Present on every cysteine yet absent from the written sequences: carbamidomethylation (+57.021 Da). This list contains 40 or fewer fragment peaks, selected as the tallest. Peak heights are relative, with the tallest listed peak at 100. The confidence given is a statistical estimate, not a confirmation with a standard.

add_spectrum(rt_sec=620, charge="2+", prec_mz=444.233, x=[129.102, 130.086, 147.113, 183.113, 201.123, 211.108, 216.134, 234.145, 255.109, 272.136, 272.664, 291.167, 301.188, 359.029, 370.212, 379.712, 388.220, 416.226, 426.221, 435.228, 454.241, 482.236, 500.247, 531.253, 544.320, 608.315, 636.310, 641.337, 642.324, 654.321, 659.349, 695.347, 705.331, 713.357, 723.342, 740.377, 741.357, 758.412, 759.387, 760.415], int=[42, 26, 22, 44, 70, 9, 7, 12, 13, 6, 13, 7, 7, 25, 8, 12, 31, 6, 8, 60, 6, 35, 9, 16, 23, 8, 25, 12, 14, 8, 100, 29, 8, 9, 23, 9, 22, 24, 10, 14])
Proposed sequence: EVDRPGSK - 0.99
Modified residues: none; Molecular formula: C36H62N12O14; Calculated mass: 886.4508 Da; Matched intensity: 75%; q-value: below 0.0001; Protein: Large ribosomal subunit protein uL3 (RPL3, P39023); Taxon: Homo sapiens; Order not fixed by the main ion series: none
Peak identities:
147.11 y1 +K
234.15 y2 +S
291.17 y3 +G
388.22 y4 +P
544.32 y5 +R
272.66 y5^2
659.35 y6 +D
758.41 y7 +V
379.71 y7^2
500.25 b4
654.32 b6 +PG
741.36 b7 +S
129.10 y1-H2O
130.09 y1-NH3
216.13 y2-H2O
370.21 y4-H2O
641.34 y6-H2O
642.32 y6-NH3
211.11 b2-H2O
482.24 b4-H2O
636.31 b6-H2O
723.34 b7-H2O
201.12 a2
713.36 a7
435.23 precursor-H2O^2
272.14 int. DR

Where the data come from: The sample was sourced from Homo sapiens. Sample conditions: strain: HEK293T; material: cells; genotype: overexpression of Flag-tagged Amuc_2172; treatment: bait: Flag-Amuc_2172; extract: anti-Flag immunoprecipitation. Protein cleavage by trypsin. Spectra were recorded on Orbitrap Fusion Lumos using HCD fragmentation.